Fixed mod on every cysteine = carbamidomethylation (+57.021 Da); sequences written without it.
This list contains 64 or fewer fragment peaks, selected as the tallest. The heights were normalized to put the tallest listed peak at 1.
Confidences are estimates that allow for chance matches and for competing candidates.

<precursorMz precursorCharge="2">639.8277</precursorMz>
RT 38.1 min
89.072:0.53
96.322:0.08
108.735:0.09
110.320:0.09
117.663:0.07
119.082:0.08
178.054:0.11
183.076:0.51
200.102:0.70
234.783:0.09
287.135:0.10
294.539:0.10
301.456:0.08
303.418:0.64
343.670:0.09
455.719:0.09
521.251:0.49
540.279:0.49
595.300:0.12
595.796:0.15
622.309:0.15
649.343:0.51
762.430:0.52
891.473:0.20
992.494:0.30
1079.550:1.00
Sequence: AQSTEIKSQMR (firm)
Precursor error: +0.8 ppm
Backbone bonds with an ion: 6 of 10
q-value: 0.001
Protein: Exosome complex component 10 homolog (Dvir\GJ23053, B4M173)
Taxon: Drosophila virilis
Neutral mass: 1277.641 Da
Order taken from the database: A1-Q2, S8-R11
Fragment ions: y(9) 1079.550; b(2) 200.102; y(6) 762.430; b(2)-NH3 183.076; y(5) 649.343; y(4) 521.251; y(9)++ 540.279; y(7) 891.473; y(10)-NH3++ 595.796; y(10)-H2O++ 595.300; b(3) 287.135

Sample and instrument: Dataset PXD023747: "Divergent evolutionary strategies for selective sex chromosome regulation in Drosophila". Sample organism: Drosophila virilis. Digestion protease: trypsin. Setup: Q Exactive HF, HCD.